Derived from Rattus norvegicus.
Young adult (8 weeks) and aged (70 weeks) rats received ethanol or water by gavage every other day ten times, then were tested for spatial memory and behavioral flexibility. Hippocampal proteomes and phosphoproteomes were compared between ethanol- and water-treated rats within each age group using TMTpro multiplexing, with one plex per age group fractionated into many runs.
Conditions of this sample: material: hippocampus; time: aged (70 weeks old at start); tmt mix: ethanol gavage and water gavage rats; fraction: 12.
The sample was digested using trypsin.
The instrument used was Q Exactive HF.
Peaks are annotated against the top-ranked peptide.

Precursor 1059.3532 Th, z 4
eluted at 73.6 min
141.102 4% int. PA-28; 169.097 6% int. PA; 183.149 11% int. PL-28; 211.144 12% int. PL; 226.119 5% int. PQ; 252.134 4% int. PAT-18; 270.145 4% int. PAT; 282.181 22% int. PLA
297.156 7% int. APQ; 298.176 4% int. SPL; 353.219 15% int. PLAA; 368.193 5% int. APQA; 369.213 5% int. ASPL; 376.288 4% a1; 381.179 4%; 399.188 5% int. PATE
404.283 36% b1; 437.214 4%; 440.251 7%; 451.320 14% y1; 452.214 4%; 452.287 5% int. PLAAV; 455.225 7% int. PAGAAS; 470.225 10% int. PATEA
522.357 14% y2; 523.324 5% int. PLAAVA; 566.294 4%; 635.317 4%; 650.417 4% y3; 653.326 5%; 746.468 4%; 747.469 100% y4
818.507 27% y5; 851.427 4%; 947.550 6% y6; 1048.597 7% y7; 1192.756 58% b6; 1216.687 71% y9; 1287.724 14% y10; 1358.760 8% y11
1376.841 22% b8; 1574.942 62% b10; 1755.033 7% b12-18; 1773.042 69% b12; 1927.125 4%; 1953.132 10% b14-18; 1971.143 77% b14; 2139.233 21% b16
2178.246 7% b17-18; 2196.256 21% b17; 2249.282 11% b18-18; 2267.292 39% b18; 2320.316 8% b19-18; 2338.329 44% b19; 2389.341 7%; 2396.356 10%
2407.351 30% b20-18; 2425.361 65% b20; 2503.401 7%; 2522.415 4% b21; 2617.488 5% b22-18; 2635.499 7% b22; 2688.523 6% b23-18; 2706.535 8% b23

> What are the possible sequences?
1. (tmtpro)-VPATSK(tmtpro)PSPTPTPTPAGAASPLAAVAAPATEAPQAK(tmtpro) | confident, 99%

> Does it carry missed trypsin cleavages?
No.